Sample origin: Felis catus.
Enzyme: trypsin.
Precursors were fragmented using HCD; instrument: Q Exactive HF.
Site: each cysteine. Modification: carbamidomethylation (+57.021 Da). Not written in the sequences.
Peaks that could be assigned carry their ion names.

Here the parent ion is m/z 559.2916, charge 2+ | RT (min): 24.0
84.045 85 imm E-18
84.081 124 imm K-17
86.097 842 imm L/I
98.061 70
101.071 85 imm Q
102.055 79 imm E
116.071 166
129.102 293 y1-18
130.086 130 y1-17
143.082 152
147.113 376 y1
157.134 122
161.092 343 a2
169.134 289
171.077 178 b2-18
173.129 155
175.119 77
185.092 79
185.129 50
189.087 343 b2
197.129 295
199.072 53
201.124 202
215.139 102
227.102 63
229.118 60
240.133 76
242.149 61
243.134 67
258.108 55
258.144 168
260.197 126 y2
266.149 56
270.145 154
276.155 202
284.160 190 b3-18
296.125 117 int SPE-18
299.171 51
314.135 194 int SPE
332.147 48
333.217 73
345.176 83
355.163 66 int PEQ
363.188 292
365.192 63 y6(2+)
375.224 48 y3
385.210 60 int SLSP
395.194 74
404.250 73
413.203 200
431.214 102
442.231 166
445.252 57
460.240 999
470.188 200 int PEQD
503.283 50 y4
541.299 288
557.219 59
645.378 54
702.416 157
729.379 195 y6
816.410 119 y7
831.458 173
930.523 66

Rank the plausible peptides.
#1 TSLSPEQDIK [0.99]

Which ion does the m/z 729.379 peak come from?
m/z 729.379, ion y6, the last 6 residues (PEQDIK), charge 1+.

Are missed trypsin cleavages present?
No.

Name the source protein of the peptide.
HotDog ACOT-type domain-containing protein (ACOT9, A0ABI7VY20), residues 167 to 176.

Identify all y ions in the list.
y1, y2, y3, y4, y6 and y7.